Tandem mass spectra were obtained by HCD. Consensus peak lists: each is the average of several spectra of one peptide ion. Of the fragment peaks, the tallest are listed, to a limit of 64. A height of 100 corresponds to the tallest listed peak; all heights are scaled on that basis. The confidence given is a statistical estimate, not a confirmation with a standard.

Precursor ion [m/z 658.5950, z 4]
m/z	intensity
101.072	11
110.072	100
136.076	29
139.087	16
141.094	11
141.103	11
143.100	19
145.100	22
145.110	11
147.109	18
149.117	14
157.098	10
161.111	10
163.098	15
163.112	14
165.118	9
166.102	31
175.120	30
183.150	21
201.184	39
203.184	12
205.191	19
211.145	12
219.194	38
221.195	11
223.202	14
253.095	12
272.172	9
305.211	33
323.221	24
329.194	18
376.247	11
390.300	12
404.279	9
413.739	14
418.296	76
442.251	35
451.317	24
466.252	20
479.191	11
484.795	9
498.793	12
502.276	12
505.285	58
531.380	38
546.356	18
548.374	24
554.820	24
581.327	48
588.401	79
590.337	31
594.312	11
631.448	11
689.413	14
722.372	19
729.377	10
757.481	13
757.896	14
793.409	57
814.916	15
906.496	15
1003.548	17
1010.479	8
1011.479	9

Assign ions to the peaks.
175.120 [y1]; 272.172 [y2]; 329.194 [y3]; 466.252 [y4]; 594.312 [y5]; 722.372 [y6]; 793.409 [y7]; 906.496 [y8]; 1003.548 [y9]; 502.276 [y9++]; 418.296 [b1]; 531.380 [b2]; 757.481 [b4]; 505.285 [b6++]; 554.820 [b7++]; 590.337 [b8++]; 729.377 [b10++]; 757.896 [b11++]; 814.916 [b12++]; 581.327 [b8-H2O++]; 390.300 [a1]; 183.150 [LP-CO internal]; 211.145 [LP internal]; 253.095 [HD internal]; 479.191 [PEHD internal]; 101.072 [Q immonium]; 110.072 [H immonium]; 136.076 [Y immonium]; 305.211 [intact tag]

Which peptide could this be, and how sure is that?
- [+304.2054]-LLPEHDVAYDGNPLAQQHGPR, 0.99

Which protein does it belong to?
Ribosomal small subunit pseudouridine synthase A (rsuA, P0AA43), residues 41 to 61.

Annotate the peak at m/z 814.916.
m/z 814.916 is labelled b12++, which refers to the first 12 residues (LLPEHDVAYDGN), charge 2+.

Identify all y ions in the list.
y1, y2, y3, y4, y5, y6, y7, y8 and y9.